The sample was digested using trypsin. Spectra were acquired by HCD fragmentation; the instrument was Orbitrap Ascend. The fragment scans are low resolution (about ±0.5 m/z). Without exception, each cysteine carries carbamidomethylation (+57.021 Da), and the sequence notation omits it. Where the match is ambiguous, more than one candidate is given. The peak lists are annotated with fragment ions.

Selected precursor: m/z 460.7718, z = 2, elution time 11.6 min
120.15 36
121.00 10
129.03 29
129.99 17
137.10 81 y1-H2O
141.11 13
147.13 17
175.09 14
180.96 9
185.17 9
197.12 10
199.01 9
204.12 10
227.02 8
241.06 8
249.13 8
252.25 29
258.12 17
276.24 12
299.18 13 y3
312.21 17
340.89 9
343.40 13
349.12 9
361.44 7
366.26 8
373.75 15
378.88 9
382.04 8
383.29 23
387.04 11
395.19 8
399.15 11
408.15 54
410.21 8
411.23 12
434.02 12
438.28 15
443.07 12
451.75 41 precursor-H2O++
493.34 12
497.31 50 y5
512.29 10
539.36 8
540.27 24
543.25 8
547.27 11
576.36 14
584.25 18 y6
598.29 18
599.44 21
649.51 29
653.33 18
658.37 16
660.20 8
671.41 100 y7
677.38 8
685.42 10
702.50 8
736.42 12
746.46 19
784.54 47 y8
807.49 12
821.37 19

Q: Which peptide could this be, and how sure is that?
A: K[+8.0142]ISSPTGSK[+8.0142] [99%]

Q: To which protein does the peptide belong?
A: Prohibitin-2 (PHB2, Q99623), residues 89 to 97.

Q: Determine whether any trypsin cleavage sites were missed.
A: None.

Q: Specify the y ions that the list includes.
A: y3, y5, y6, y7 and y8.

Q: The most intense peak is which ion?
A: mz=671.41; ion=y7; description=the last 7 residues (SSPTGSK), charge 1+